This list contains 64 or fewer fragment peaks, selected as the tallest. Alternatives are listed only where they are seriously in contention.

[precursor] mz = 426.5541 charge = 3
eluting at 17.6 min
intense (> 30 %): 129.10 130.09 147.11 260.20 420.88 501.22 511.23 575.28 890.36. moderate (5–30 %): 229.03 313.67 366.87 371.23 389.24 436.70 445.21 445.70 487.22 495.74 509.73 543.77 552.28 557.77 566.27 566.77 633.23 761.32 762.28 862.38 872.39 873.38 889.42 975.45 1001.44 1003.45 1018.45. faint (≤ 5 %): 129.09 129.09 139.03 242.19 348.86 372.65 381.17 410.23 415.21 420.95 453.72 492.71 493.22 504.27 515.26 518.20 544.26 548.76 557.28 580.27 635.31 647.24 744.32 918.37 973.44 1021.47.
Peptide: KKDRDMDELK (confidence 99%)
Formula: C52H92N16O19S | Share of listed intensity explained: 76% | Bonds covered: 8 of 9 | Source protein: Sodium/potassium-transporting ATPase subunit alpha-1 (ATP1A1, P05023) | Protein positions: 27-36 | Protein's organism: Homo sapiens | Precursor neutral mass: 1276.640 Da | Residues whose order the peaks leave open: R4-D5
Peaks accounted for: 147.11 y1, 260.20 y2, 389.24 y3, 504.27 y4, 635.31 y5, 453.72 y7^2+, 1021.47 y8, 511.23 y8^2+, 575.28 y9^2+, 129.10 b2^2+, 889.42 b7, 445.21 b7^2+, 1018.45 b8, 509.73 b8^2+, 566.27 b9^2+, 130.09 y1-17, 242.19 y2-18, 371.23 y3-18, 1003.45 y8-18, 566.77 y9-17^2+, 313.67 b5-17^2+, 872.39 b7-17, 436.70 b7-17^2+, 1001.44 b8-17, 501.22 b8-17^2+, 557.28 b9-18^2+, 557.77 b9-17^2+, 420.88 precursor-17^3+, 515.26 int KDRD, 518.20 int DRDM

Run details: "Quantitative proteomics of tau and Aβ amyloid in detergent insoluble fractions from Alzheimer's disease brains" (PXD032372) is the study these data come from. Source species: Homo sapiens. Conditions of this sample: material: frontal cortex; clinical group: Alzheimer's disease. Protein cleavage by Lys-N. Tandem mass spectra were obtained on Orbitrap Eclipse by means of HCD fragmentation.